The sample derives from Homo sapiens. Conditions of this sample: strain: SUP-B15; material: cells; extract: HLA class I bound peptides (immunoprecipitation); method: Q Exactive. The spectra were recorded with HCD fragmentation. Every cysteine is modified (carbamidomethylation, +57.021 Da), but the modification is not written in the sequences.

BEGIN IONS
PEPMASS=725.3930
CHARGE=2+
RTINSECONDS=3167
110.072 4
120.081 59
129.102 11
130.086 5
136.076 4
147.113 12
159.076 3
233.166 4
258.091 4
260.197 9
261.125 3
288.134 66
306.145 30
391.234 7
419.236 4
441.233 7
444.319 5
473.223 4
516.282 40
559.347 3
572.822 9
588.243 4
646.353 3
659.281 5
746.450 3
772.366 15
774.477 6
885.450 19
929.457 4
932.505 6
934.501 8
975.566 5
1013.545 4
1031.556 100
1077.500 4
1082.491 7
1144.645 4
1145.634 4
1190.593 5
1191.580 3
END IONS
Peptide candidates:
1. ASFLPCSKDALLK	99%
Formula: C65H108N16O19S
Precursor error: +1.2 ppm
Intensity explained: 82%
Bonds covered: 10 of 12
Protein's organism: Homo sapiens
Measured neutral mass: 1448.771 Da
Interpreted peaks: {"y1 +K": 147.113, "y2 +L": 260.197, "y4 +AL": 444.319, "y5 +D": 559.347, "y7 +SK": 774.477, "y8 +C": 934.501, "y9 +P": 1031.556, "y10 +L": 1144.645, "y10²⁺": 572.822, "y11²⁺ +F": 646.353, "b2 +AS": 159.076, "b3 +F": 306.145, "b4 +L": 419.236, "b5 +P": 516.282, "b10": 1077.500, "b11 +L": 1190.593, "y1-H2O": 129.102, "y1-NH3": 130.086, "y9-H2O": 1013.545, "b3-H2O": 288.134, "a4": 391.234, "int(PC)": 258.091, "int(PCSKD)": 588.243, "int(PCSKDA)": 659.281, "imm(F)": 120.081}